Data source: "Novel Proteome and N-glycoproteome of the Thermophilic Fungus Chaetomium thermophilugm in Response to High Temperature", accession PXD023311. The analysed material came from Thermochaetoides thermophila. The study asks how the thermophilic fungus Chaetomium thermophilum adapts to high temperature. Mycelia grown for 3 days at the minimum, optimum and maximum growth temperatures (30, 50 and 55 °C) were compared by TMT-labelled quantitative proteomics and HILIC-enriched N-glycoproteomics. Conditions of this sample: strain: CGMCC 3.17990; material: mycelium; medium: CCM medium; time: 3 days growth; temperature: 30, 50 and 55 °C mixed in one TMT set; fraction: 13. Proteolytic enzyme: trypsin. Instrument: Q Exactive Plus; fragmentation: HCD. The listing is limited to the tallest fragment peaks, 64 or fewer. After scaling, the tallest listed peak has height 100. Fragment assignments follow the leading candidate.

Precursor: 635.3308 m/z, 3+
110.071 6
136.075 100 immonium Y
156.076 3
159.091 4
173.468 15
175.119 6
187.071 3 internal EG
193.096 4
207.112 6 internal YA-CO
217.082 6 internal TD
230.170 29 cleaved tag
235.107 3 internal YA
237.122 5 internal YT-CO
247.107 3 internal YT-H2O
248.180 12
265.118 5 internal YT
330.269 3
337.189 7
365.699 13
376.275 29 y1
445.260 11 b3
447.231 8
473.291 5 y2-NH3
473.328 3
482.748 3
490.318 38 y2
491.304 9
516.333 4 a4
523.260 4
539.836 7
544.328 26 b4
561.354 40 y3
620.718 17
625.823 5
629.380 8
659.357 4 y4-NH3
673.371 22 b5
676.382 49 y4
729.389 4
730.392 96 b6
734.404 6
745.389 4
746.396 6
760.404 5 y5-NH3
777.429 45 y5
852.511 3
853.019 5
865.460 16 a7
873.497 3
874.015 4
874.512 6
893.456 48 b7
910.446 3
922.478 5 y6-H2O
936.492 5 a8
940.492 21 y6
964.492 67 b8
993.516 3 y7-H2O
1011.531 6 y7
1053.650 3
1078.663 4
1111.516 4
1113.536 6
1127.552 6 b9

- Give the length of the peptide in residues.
  Number of residues: 14.

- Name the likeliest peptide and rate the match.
  [TMT6plex]-SGAVEGYAYTDANK[TMT6plex]
Confidence: 0.99

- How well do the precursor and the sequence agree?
  The theoretical m/z is 635.3316, which gives an error of -1.2 ppm.

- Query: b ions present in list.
  b3, b4, b5, b6, b7, b8 and b9.

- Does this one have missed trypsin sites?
  The peptide contains none.

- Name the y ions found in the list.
  y1, y2, y3, y4, y5, y6 and y7.